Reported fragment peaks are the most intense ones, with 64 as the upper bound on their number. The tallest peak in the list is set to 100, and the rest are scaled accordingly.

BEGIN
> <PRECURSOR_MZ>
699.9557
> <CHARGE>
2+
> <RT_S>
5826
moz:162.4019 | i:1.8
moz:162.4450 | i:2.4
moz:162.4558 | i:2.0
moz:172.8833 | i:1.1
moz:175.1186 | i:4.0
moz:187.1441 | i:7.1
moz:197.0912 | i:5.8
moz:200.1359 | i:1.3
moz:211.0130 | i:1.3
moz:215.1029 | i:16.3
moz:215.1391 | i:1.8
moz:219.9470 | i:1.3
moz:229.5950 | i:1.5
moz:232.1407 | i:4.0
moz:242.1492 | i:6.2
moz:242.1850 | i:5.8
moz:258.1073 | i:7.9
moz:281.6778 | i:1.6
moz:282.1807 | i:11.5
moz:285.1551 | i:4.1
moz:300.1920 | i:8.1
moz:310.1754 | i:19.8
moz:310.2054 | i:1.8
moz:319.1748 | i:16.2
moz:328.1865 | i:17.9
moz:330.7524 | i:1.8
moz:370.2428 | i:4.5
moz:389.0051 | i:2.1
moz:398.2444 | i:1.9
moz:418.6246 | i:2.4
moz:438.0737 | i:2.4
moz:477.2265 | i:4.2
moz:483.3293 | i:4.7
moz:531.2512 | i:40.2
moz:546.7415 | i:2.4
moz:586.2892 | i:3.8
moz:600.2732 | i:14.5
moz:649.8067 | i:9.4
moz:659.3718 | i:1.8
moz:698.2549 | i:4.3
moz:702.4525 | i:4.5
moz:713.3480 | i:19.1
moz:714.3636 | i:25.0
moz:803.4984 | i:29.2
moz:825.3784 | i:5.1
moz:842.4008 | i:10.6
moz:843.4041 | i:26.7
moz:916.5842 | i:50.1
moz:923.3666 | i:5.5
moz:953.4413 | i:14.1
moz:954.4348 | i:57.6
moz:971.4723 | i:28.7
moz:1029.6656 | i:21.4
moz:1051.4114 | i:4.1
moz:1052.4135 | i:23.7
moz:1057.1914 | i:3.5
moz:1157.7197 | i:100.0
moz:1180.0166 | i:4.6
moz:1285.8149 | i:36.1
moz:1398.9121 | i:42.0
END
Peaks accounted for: 175.1186 y1; 702.4525 y6; 803.4984 y7; 916.5842 y8; 1029.6656 y9; 1157.7197 y11; 1285.8149 y12; 242.1850 b2; 370.2428 b4; 483.3293 b5; 282.1807 b3-NH3; 242.1492 GAI internal
Candidates:
1. LKGAILTTLLVTR - 0.99
Chemical formula: C64H119N17O17
Precursor mass error: -0.1 ppm
Backbone bonds with an ion: 7 of 12
Observed mass: 1397.897 Da

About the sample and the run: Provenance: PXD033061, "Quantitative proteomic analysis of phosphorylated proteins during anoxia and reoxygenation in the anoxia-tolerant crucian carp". The sample analysed here came from Carassius carassius. Cleaved with trypsin. Data were collected on Q Exactive.